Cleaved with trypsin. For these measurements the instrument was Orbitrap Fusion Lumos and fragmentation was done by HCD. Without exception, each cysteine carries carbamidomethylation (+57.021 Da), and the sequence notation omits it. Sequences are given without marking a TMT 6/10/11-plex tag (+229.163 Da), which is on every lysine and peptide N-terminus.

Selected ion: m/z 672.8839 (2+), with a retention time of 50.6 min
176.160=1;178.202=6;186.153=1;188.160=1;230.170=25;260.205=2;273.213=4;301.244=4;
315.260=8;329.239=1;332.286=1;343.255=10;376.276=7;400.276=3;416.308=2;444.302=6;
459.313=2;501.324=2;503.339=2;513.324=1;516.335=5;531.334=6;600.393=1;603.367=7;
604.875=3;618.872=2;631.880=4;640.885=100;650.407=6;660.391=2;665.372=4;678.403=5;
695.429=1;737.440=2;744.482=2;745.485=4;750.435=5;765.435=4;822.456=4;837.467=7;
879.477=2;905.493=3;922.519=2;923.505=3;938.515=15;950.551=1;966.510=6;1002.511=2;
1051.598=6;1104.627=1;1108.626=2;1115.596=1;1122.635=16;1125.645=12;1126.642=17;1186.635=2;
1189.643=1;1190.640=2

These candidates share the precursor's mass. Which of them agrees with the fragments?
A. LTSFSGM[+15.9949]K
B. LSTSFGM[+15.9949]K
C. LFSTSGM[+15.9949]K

Option A. b and y ions matched: 8 for A, 6 for B and 6 for C.

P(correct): 0.99
Identified fragments: prec-CH4SO 2+ = 640.885, whole tag = 230.170, y7-CH4SO = 938.515, b1 = 343.255, a1 = 315.260, y6-CH4SO = 837.467, y4-CH4SO = 603.367, y1 = 376.276, b3 = 531.334, b2 = 444.302, a4 = 650.407, y3-CH4SO = 516.335, b4 = 678.403, y5-CH4SO = 750.435, b5 = 765.435, b6 = 822.456, b7-CH4SO = 905.493, a3 = 503.339, a5 = 737.440, y2-CH4SO = 459.313, a2 = 416.308, y7 = 1002.511, b4-H2O = 660.391, b3-H2O = 513.324